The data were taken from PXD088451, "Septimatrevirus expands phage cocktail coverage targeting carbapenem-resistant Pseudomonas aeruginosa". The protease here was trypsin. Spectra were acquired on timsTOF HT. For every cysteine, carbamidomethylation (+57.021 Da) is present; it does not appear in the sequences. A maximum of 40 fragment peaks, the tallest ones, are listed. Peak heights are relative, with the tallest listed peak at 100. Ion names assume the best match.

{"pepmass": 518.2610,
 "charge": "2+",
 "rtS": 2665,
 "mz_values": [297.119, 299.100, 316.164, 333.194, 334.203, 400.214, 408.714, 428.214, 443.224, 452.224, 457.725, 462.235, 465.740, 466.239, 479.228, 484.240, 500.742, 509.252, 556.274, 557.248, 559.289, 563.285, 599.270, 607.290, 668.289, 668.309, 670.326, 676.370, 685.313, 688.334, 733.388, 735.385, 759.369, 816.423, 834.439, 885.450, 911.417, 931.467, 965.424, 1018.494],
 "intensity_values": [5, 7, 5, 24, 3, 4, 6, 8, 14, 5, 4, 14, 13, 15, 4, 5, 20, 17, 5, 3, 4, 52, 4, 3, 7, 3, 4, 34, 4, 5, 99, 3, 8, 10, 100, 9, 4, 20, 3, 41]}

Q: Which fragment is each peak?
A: 333.19 = y2 +WK, 462.24 = y3 +E, 563.29 = y4 +T, 676.37 = y5 +L, 733.39 = y6 +G, 834.44 = y7 +T, 316.16 = y2-NH3, 816.42 = y7-H2O, 408.71 = y7-H2O^2, 465.74 = y8-H2O^2, 556.27 = b6-H2O, 685.31 = b7-H2O, 509.25 = parent-H2O^2, 466.24 = y8-H2O^2 iso1

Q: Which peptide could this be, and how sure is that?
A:
1. SNTGLTEWK [0.99]

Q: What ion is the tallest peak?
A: At m/z 834.439: y7, corresponding to the last 7 residues (TGLTEWK), charge 1+.

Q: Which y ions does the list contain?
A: y2, y3, y4, y5, y6 and y7.